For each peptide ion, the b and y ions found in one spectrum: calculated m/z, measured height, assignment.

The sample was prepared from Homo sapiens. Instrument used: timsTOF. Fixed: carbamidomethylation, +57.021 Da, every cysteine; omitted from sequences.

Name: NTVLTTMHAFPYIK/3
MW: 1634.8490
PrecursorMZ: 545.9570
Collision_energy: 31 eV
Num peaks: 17
315.166 304 b3
423.260 98 y3
438.242 586 y7(2+)
503.763 999 y8(2+)
520.313 402 y4
554.286 514 y9(2+)
604.810 702 y10(2+)
661.352 304 y11(2+)
667.381 644 y5
710.886 452 y12(2+)
738.419 203 y6
761.410 326 y13(2+)
875.477 166 y7
1006.518 138 y8
1107.566 152 y9
1208.613 148 y10
1321.697 109 y11

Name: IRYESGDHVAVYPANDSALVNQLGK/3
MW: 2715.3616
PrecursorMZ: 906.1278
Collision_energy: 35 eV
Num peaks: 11
529.257 999 b9(2+)
564.775 619 b10(2+)
614.309 908 b11(2+)
695.841 644 b12(2+)
744.367 507 b13(2+)
745.386 421 y14(2+)
973.456 274 b18(2+)
1057.506 137 b9
1158.611 314 y11
1257.125 517 b23(2+)
1588.833 172 y15

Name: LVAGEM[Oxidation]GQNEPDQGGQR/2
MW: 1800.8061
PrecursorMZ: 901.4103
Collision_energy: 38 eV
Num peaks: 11
417.220 570 y4
545.279 681 y5
617.296 812 b6
757.359 663 y7
802.376 999 b8
886.401 840 y8
916.419 411 b9
1000.444 486 y9
1045.462 635 b10
1185.524 803 y11
1257.542 271 b12

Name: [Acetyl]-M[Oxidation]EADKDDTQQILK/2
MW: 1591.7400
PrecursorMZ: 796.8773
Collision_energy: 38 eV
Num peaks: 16
373.281 572 y3
390.133 805 b3
501.340 999 y4
505.160 504 b4
730.446 485 y6
748.282 466 b6
845.473 543 y7
863.309 407 b7
960.500 242 y8
964.356 640 b8
1088.595 572 y9
1092.415 621 b9
1203.622 388 y10
1220.474 398 b10
1274.659 562 y11
1333.558 524 b11

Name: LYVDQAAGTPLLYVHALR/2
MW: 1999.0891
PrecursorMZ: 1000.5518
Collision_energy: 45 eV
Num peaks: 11
277.155 487 b2
496.299 348 y4
690.346 504 b6
758.431 591 y6
761.383 999 b7
818.404 599 b8
871.515 469 y7
919.452 434 b9
1081.652 278 y9
1239.721 417 y11
1310.758 382 y12

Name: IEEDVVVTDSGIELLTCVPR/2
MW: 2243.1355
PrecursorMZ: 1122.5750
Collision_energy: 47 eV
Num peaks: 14
272.172 999 y2
487.203 300 b4
531.271 368 y4
586.272 186 b5
632.318 502 y5
685.340 280 b6
745.403 160 y6
784.409 347 b7
858.487 186 y7
1087.515 166 b10
1244.667 336 y11
1460.741 207 y13
1559.810 424 y14
1612.832 316 b15

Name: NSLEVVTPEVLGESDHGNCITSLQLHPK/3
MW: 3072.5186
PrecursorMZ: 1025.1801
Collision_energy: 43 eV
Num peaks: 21
315.166 231 b3
444.209 385 b4
543.277 999 b5
622.367 210 y5
642.346 157 b6
735.451 210 y6
743.393 199 b7
752.888 276 y13(2+)
918.439 237 y16(2+)
939.447 258 b18(2+)
946.950 210 y17(2+)
1003.492 228 y18(2+)
1019.463 187 b19(2+)
1068.557 142 b10
1117.547 228 y20(2+)
1126.529 219 b21(2+)
1166.073 584 y21(2+)
1216.597 187 y22(2+)
1266.132 246 y23(2+)
1315.666 368 y24(2+)
1380.187 169 y25(2+)

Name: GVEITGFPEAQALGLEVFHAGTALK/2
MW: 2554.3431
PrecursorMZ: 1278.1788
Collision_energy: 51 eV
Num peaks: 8
697.399 655 y7
704.361 733 b7
844.468 766 y8
943.536 810 y9
1072.579 999 y10
1200.589 888 b12
1242.684 422 y12
1426.805 311 y14

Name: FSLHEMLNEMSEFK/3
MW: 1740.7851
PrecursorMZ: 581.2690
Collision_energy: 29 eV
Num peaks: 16
294.181 264 y2
423.224 212 y3
485.251 999 b4
486.734 626 b8(2+)
510.256 787 y4
551.255 781 b9(2+)
614.293 396 b5
641.296 591 y5
745.334 551 b6
770.339 488 y6
798.347 287 b13(2+)
858.418 230 b7
884.382 574 y7
972.461 201 b8
1101.503 224 b9
1128.506 161 y9

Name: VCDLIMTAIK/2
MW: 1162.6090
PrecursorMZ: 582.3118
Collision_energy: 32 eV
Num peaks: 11
260.197 457 y2
331.234 703 y3
375.133 999 b3
432.282 714 y4
488.217 199 b4
563.322 462 y5
601.301 306 b5
676.406 424 y6
789.490 451 y7
904.517 859 y8
1064.548 349 y9

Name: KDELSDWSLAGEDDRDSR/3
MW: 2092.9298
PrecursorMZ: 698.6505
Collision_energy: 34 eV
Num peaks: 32
244.129 331 b2
262.151 356 y2
324.657 819 y5(2+)
344.661 551 b6(2+)
373.172 361 b3
377.178 307 y3
382.170 409 y6(2+)
446.691 726 y7(2+)
475.202 746 y8(2+)
486.256 180 b4
510.721 858 y9(2+)
533.279 258 y4
567.263 419 y10(2+)
610.779 570 y11(2+)
666.309 351 b12(2+)
688.315 205 b6
703.818 624 y12(2+)
761.332 434 y13(2+)
763.333 346 y6
804.848 999 y14(2+)
861.390 409 y15(2+)
874.394 244 b7
892.375 190 y7
916.900 531 b16(2+)
925.911 151 y16(2+)
949.397 404 y8
961.426 234 b8
983.425 658 y17(2+)
1020.434 200 y9
1074.510 200 b9
1220.550 200 y11
1446.638 229 b13

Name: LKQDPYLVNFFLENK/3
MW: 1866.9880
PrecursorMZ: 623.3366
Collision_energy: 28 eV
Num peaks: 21
291.666 999 b5(2+)
390.198 240 y3
399.213 567 y6(2+)
429.740 894 b7(2+)
456.235 321 y7(2+)
479.274 839 b8(2+)
485.272 407 b4
503.282 876 y4
536.295 327 b9(2+)
582.325 469 b5
650.351 321 y5
683.364 512 b11(2+)
745.388 567 b6
797.419 413 y6
858.472 993 b7
911.462 993 y7
957.540 290 b8
1010.531 185 y8
1071.583 240 b9
1123.615 345 y9
1218.652 228 b10

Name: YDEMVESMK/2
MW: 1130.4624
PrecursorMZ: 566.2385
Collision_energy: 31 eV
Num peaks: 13
278.153 39 y2
279.098 280 b2
365.185 210 y3
408.140 263 b3
494.228 300 y4
539.181 122 b4
593.296 569 y5
638.249 25 b5
724.337 628 y6
767.292 25 b6
853.379 773 y7
854.324 8 b7
968.406 999 y8